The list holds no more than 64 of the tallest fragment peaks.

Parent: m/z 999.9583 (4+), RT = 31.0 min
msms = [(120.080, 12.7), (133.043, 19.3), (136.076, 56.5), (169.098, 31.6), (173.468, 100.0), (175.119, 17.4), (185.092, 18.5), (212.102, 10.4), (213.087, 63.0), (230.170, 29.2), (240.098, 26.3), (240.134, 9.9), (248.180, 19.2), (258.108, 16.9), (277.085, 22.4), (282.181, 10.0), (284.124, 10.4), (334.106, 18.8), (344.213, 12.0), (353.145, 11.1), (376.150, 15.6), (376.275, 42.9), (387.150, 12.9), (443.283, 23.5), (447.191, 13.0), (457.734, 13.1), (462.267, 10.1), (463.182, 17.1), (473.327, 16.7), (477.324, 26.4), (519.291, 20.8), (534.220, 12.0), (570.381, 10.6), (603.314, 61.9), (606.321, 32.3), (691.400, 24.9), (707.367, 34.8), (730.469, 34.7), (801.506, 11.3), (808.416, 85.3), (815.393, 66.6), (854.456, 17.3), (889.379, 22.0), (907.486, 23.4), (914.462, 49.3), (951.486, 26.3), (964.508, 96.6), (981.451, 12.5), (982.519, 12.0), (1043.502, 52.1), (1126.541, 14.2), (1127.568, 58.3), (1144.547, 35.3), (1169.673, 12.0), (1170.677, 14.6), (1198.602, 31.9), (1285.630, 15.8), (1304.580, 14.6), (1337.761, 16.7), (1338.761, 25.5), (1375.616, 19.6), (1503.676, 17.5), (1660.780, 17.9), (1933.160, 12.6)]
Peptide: [TMT6plex]-NVC[Carbamidomethyl]PDVETC[Carbamidomethyl]AQNC[Carbamidomethyl]IM[Oxidation]EGIPDYSAYGVTTSGSSLR
Conf.: very strong, 99%
Modified residues: a TMT 6/10/11-plex tag on the N-terminus, carbamidomethylation on C3, carbamidomethylation on C9, carbamidomethylation on C13 and oxidation on M15
Molecular formula: C162[13C]4H263N44[15N]O61S4
Error: +4.8 ppm
Share of listed intensity explained: 65%
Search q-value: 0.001
Neutral mass: 3995.804 Da
Assignments: 133.04: imm(C(cam)) | 136.08: imm(Y) | 175.12: y1 | 185.09: int(PD-28) | 213.09: int(PD) | 230.17: tag ion | 277.09: int(M[Oxidation]E) | 334.11: int(M[Oxidation]EG) | 344.21: b1 | 376.15: int(PDY) | 443.28: b2 | 447.19: int(IM[Oxidation]EG) | 462.27: y4 | 463.18: int(PDYS) | 519.29: y5 | 534.22: int(PDYSA) | 603.31: b3 | 606.32: y6 | 707.37: y7 | 808.42: y8 | 815.39: b5 | 889.38: y32^4 | 907.49: y9 | 914.46: b6 | 964.51: y10 | 1043.50: b7 | 1126.54: b8-18 | 1127.57: y11 | 1144.55: b8 | 1198.60: y12 | 1285.63: y13 | 1304.58: b9 | 1375.62: b10 | 1503.68: b11 | 1660.78: y16

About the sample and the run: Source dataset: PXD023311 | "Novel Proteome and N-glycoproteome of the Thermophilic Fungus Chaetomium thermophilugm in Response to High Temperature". Sample source (organism): Thermochaetoides thermophila. Sample conditions: strain: CGMCC 3.17990; material: mycelium; medium: CCM medium; time: 3 days growth; temperature: 30, 50 and 55 °C mixed in one TMT set; fraction: 3. Proteins were proteolysed with trypsin. Spectra from Q Exactive Plus, fragmentation method HCD.